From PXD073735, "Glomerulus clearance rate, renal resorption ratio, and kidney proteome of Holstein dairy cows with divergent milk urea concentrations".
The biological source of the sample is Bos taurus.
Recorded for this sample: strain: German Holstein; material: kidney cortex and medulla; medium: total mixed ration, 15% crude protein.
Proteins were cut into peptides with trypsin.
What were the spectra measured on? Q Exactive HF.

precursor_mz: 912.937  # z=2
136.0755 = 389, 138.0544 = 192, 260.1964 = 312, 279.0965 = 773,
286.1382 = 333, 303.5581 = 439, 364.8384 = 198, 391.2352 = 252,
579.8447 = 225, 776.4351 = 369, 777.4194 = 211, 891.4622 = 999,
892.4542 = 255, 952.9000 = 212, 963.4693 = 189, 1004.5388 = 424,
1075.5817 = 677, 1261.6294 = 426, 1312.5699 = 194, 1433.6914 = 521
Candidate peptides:
- YDIGDGEAIDGQSLMIK (near certain, 99%)
Monoisotopic mass: 1823.8611 Da | Matched intensity: 72% | Bond coverage: 9 of 16 | Protein match: IQ motif containing GTPase activating protein 2 (IQGAP2, A0AAA9TLU6) | Organism: Bos taurus | Observed mass: 1823.859 Da
Peak assignments: 891.46 y8 | 279.10 b2 | 1075.58 y10 | 1433.69 y14 | 1261.63 y12 | 1004.54 y9 | 136.08 Y immonium | 776.44 y7 | 286.14 internal DIG | 260.20 y2 | 391.24 y3